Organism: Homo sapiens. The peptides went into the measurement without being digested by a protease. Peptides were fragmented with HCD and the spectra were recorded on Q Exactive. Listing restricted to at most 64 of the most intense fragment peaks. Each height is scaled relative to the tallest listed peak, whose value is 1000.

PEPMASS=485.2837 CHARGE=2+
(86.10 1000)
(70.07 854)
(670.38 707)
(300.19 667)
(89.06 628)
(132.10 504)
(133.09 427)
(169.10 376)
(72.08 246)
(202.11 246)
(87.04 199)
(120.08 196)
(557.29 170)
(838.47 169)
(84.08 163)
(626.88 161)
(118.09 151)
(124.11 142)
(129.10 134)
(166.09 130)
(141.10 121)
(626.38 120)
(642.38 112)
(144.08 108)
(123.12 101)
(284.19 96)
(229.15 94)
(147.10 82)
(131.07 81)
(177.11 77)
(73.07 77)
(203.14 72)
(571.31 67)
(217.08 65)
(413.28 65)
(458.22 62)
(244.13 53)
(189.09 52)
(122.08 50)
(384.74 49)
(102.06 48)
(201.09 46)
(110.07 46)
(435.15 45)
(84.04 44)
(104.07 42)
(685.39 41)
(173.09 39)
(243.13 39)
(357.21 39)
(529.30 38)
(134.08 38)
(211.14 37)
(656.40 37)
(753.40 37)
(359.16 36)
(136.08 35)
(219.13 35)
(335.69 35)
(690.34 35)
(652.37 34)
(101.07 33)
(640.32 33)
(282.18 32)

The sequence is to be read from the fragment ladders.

The precursor sits at m/z 485.2837 with charge 2+, so the neutral mass is 968.553 Da.

y series, C-terminal residue first, counted from water plus a proton (19.018):
y1 132.10: +113.08 = L/I
y2 203.14: +71.04 = A
y3 300.19: +97.05 = P
y4 413.28: +113.09 = L/I
MH+ exceeds the last y ion by 556.28, corresponding to a stretch that the mass alone does not identify

Stepping through the b ions from the N-terminus, beginning from a proton (1.007):
b2 244.13: +243.12 = perhaps D + K, or R + S (order unknown)
b3 359.16: +115.03 = D
b4 458.22: +99.06 = V
b5 557.29: +99.07 = V
b6 670.38: +113.09 = L/I
b8 838.47: +168.09 = perhaps A + P (order unknown)
From the final b ion to the full peptide (MH+, water subtracted): 113.08 = L/I

Together the steps give <243.12>DVVLPAL, with each open stretch written as its mass. Leu and Ile weigh the same, so both are written L.

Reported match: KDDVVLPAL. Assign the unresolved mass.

- KD: calculated 243.122, observed 243.12
Whole peptide: calculated 968.554 Da, measured 968.553.

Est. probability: 0.99
Interpreted peaks: 132.10: y1, 203.14: y2, 300.19: y3, 413.28: y4, 244.13: b2, 359.16: b3, 458.22: b4, 557.29: b5, 670.38: b6, 335.69: b6++, 838.47: b8, 282.18: y3-H2O, 652.37: b6-H2O, 529.30: a5, 642.38: a6, 141.10: int. PA-CO, 169.10: int. PA, 211.14: int. LP, 70.07: imm. P, 72.08: imm. V, 84.08: imm. K-NH3, 86.10: imm. L/I